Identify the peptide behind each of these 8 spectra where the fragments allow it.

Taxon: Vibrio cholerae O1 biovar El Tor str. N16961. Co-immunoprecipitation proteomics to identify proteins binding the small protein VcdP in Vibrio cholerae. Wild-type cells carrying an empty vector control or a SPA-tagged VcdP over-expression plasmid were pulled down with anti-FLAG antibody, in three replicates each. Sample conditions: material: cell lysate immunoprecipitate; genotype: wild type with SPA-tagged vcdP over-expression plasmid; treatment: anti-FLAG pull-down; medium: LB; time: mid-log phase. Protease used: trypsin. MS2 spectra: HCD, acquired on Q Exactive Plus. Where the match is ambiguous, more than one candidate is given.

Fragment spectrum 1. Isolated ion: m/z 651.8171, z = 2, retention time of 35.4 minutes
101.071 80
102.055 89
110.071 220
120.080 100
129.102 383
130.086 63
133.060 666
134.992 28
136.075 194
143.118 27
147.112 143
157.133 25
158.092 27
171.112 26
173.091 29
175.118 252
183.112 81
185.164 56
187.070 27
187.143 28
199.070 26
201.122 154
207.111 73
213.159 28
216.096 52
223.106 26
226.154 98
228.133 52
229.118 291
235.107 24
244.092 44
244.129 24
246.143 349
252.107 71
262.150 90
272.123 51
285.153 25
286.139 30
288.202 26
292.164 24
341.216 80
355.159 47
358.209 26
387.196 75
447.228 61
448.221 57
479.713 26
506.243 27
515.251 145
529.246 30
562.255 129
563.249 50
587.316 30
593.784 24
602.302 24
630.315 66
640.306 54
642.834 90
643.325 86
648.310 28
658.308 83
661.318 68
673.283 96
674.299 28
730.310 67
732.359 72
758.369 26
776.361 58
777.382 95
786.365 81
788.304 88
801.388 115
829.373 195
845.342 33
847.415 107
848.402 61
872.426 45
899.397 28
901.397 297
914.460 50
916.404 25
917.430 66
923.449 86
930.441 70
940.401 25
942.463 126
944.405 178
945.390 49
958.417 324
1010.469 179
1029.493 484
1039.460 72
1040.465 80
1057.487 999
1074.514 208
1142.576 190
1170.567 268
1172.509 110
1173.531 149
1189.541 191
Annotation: 175.118 = y1 | 648.310 = y5 | 1010.469 = y8 | 1173.531 = y9 | 292.164 = b2 | 158.092 = y1-NH3 | 101.071 = imm Q | 102.055 = imm E | 136.075 = imm Y
Ranked matches:
* KYYAQVNEMR as its M+1 isotope (strong)

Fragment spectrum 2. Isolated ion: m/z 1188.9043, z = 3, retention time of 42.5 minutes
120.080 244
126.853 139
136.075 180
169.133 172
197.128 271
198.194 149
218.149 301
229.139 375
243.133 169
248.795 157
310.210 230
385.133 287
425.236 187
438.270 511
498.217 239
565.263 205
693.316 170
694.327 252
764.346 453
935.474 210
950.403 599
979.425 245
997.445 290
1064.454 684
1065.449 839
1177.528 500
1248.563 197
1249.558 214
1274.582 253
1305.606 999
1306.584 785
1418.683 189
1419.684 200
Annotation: 218.149 = y2 | 565.263 = y4 | 693.316 = y5 | 764.346 = y6 | 950.403 = y8 | 1064.454 = y9 | 1177.528 = y10 | 1248.563 = y11 | 1305.606 = y12 | 1418.683 = y13 | 243.133 = b2 | 997.445 = b8 | 425.236 = b4-H2O | 979.425 = b8-H2O | 169.133 = PV-CO internal | 197.128 = PV internal | 310.210 = LPV internal | 385.133 = PGDD internal | 438.270 = PVIQ internal | 498.217 = PGDDL internal | 120.080 = imm F | 136.075 = imm Y | 1065.449 = y9 iso1 | 1249.558 = y11 iso1 | 1419.684 = y13 iso1
Ranked matches:
* ELLSEYDFPGDDLPVIQGSALGALNGEAQW(diox)EAK (weak)

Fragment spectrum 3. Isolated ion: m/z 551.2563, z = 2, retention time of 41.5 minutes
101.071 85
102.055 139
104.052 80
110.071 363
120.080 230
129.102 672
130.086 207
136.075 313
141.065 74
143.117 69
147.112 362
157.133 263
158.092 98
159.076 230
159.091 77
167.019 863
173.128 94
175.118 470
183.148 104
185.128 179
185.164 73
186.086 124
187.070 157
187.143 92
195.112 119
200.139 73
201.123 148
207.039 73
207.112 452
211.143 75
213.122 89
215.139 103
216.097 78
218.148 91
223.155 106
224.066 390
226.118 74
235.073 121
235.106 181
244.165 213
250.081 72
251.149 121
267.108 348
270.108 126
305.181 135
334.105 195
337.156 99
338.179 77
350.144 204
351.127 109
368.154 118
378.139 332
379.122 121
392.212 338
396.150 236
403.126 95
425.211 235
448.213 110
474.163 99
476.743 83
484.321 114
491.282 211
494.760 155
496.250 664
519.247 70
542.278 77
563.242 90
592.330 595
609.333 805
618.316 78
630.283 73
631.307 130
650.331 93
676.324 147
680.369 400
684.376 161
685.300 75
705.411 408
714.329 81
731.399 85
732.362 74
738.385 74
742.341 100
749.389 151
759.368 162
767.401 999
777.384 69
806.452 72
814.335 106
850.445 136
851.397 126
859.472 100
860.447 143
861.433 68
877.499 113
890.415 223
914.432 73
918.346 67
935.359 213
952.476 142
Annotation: 175.118 = y1 | 338.179 = y2 | 425.211 = y3 | 496.250 = y4 | 609.333 = y5 | 680.369 = y6 | 767.401 = y7 | 914.432 = y8 | 187.070 = b2 | 334.105 = b3 | 158.092 = y1-NH3 | 749.389 = y7-H2O | 270.108 = b3-CH4SO | 403.126 = b4-H2O | 474.163 = b5-H2O | 159.076 = a2 | 104.052 = imm M | 136.075 = imm Y
Ranked matches:
* DAM(ox)SAIASYR as its M+1 isotope (very strong)

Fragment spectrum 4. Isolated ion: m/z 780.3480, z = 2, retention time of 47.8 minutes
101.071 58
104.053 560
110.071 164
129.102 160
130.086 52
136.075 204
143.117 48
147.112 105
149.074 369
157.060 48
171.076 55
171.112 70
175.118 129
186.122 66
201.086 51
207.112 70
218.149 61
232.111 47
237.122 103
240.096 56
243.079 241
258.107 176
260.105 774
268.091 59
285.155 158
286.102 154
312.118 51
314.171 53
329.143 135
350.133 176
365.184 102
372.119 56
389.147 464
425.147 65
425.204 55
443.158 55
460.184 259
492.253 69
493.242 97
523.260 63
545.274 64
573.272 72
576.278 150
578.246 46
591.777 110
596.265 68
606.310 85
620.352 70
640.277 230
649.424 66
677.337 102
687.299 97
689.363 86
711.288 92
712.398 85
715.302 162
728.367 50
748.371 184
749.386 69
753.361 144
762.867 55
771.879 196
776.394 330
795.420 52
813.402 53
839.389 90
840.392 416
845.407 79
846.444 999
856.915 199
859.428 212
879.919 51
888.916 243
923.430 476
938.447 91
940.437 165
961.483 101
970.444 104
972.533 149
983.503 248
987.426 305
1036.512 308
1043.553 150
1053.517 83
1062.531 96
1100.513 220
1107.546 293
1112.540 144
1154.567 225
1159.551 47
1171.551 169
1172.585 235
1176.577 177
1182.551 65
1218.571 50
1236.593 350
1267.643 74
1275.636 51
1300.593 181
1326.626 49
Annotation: 147.112 = y1 | 218.149 = y2 | 640.277 = y5 | 753.361 = y6 | 840.392 = y7 | 987.426 = y8 | 1100.513 = y9 | 1171.551 = y10 | 1300.593 = y11 | 260.105 = b2 | 389.147 = b3 | 460.184 = b4 | 573.272 = b5 | 129.102 = y1-H2O | 130.086 = y1-NH3 | 923.430 = y8-CH4SO | 1036.512 = y9-CH4SO | 1107.546 = y10-CH4SO | 1236.593 = y11-CH4SO | 243.079 = b2-NH3 | 372.119 = b3-NH3 | 443.158 = b4-NH3 | 232.111 = a2 | 545.274 = a5 | 314.171 = EAL internal | 329.143 = QEA internal | 101.071 = imm Q | 104.053 = imm M
Ranked matches:
* MQEALM(ox)SLMQM(diox)AK (weak)
* MQEALM(ox)SLM(diox)QMAK (weak)

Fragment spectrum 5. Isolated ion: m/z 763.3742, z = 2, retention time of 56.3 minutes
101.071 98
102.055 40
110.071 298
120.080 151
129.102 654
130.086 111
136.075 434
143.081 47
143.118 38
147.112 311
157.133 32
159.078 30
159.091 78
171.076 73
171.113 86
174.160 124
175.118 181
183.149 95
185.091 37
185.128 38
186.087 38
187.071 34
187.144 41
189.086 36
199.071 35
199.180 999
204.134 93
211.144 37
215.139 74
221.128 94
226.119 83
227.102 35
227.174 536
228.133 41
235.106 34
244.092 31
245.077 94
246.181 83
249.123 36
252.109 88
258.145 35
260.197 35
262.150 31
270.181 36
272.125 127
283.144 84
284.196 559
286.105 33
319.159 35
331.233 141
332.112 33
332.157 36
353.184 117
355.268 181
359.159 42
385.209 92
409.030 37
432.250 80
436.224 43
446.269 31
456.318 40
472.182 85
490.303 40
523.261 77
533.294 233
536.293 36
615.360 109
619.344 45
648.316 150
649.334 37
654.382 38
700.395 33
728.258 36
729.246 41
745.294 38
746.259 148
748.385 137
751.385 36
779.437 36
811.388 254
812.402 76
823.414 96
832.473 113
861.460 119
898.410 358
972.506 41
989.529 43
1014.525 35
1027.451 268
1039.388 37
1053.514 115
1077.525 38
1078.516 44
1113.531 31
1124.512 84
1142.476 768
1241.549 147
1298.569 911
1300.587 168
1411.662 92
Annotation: 147.112 = y1 | 260.197 = y2 | 331.233 = y3 | 533.294 = y5 | 648.316 = y6 | 811.388 = y7 | 898.410 = y8 | 1027.451 = y9 | 1142.476 = y10 | 1241.549 = y11 | 1298.569 = y12 | 1411.662 = y13 | 227.174 = b2 | 284.196 = b3 | 129.102 = y1-H2O | 130.086 = y1-NH3 | 199.180 = a2 | 143.118 = LG-CO internal | 157.133 = AI-CO internal | 159.078 = DA-CO internal | 171.113 = LG internal | 185.128 = AI internal | 187.071 = DA internal | 245.077 = DE internal | 270.181 = LGV internal | 272.125 = GVD internal | 385.209 = LGVD internal | 102.055 = imm E | 136.075 = imm Y
Ranked matches:
* ILGVDESYDSDAIK as its M+1 isotope (very strong)

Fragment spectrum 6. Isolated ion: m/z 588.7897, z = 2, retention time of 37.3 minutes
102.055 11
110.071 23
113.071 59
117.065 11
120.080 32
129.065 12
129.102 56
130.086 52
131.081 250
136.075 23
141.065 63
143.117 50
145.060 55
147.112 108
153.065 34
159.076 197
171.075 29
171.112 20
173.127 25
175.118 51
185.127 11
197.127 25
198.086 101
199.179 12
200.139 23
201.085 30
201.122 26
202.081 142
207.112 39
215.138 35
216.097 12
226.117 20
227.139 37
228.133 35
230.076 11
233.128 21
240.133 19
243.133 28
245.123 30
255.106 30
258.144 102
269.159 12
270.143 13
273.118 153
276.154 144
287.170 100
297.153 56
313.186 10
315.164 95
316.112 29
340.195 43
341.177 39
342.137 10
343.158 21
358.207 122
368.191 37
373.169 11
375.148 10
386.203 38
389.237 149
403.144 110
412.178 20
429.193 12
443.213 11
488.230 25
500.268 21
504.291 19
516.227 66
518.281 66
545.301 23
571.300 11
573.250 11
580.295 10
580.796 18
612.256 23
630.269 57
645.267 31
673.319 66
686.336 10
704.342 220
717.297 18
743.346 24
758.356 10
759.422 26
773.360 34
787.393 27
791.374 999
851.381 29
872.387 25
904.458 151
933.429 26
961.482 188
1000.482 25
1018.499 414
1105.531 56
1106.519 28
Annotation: 147.112 = y1 | 276.154 = y2 | 389.237 = y3 | 518.281 = y4 | 704.342 = y6 | 791.374 = y7 | 904.458 = y8 | 961.482 = y9 | 1018.499 = y10 | 1105.531 = y11 | 159.076 = b2 | 216.097 = b3 | 273.118 = b4 | 386.203 = b5 | 129.102 = y1-H2O | 130.086 = y1-NH3 | 258.144 = y2-H2O | 500.268 = y4-H2O | 571.300 = y5-H2O | 686.336 = y6-H2O | 773.360 = y7-H2O | 1000.482 = y10-H2O | 141.065 = b2-H2O | 198.086 = b3-H2O | 255.106 = b4-H2O | 368.191 = b5-H2O | 131.081 = a2 | 245.123 = a4 | 358.207 = a5 | 117.065 = SG-CO internal | 143.117 = GL-CO internal | 145.060 = SG internal | 171.112 = GL internal | 173.127 = LS-CO internal | 201.085 = AE internal | 201.122 = LS internal | 202.081 = SGG internal | 215.138 = EI-CO internal | 228.133 = GGL internal | 243.133 = EI internal | 315.164 = SGGL internal | 316.112 = DAE internal | 373.169 = GLSD internal | 403.144 = SDAE internal | 429.193 = DAEI internal | 443.213 = AEIE internal | 102.055 = imm E
Ranked matches:
* ASGGLSDAEIEK (very strong)

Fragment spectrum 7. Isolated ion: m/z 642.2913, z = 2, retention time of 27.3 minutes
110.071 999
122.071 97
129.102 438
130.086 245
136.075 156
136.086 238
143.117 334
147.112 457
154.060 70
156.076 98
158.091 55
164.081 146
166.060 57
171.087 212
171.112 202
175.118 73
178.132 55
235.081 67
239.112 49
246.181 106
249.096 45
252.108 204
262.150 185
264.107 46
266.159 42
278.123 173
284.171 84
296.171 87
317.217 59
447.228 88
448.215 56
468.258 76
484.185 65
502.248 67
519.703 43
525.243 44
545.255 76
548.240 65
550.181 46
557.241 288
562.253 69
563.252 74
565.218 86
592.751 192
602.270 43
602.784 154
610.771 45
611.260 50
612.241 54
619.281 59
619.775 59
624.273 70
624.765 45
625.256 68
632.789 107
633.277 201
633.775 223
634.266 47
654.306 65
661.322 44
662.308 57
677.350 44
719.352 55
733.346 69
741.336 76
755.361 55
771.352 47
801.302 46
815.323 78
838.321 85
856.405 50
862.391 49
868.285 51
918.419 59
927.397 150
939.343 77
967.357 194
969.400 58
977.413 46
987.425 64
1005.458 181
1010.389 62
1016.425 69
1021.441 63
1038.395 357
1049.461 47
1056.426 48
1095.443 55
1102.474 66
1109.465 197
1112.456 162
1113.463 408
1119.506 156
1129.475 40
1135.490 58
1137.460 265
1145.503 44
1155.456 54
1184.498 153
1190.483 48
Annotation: 147.112 = y1 | 246.181 = y2 | 317.217 = y3 | 654.306 = y6 | 741.336 = y7 | 927.397 = y9 | 1113.463 = y11 | 557.241 = y11++ | 1184.498 = y12 | 592.751 = y12++ | 171.112 = b2 | 838.321 = b9 | 967.357 = b10 | 1038.395 = b11 | 1137.460 = b12 | 129.102 = y1-H2O | 130.086 = y1-NH3 | 1095.443 = y11-H2O | 143.117 = a2 | 1109.465 = a12 | 633.277 = prec-H2O++ | 633.775 = prec-NH3++
Ranked matches:
* VAGEADSGEEAVK with a sodium ion in place of a proton (+21.982 Da) (unlocalised) (strong)

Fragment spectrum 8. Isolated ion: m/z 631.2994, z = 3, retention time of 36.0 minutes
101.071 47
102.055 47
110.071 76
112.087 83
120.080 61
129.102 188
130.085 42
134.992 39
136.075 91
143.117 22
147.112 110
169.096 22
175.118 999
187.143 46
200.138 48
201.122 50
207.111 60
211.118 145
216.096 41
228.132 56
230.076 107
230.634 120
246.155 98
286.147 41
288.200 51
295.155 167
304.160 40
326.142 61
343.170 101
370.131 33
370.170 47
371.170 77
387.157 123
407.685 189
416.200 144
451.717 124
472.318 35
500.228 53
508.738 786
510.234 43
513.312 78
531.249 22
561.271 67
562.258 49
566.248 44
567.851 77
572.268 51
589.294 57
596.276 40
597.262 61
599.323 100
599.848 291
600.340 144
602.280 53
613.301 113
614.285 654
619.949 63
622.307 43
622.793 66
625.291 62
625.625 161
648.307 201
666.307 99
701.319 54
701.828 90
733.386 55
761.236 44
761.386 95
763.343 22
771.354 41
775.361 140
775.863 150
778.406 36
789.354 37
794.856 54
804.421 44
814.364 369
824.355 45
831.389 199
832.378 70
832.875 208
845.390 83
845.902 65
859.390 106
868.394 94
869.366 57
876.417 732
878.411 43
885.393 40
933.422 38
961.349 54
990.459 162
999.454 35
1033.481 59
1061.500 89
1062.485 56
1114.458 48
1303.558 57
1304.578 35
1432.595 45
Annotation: 175.118 = y1 | 304.160 = y2 | 230.634 = y3++ | 295.155 = y4++ | 831.389 = y6 | 416.200 = y6++ | 451.717 = y7++ | 508.738 = y8++ | 566.248 = y9++ | 622.793 = y10++ | 666.307 = y11++ | 701.828 = y12++ | 775.361 = y13++ | 832.875 = y14++ | 343.170 = b3 | 561.271 = b5 | 648.307 = b6 | 761.386 = b7 | 876.417 = b8 | 990.459 = b9 | 1061.500 = b10 | 531.249 = b10++ | 859.390 = b15++ | 286.147 = y2-H2O | 701.319 = y5-NH3 | 814.364 = y6-NH3 | 407.685 = y6-NH3++ | 885.393 = y7-NH3 | 500.228 = y8-NH3++ | 1114.458 = y9-NH3 | 614.285 = y10-NH3++ | 824.355 = y14-NH3++ | 211.118 = b2-NH3 | 326.142 = b3-NH3 | 625.291 = prec-H2O+++ | 625.625 = prec-NH3+++ | 201.122 = SI internal | 230.076 = DN internal | 102.055 = imm E | 112.087 = imm R-NH3 | 120.080 = imm F | 775.863 = y13++ iso1
Ranked matches:
* ARDFASIDNAP(ox)EERER (moderate)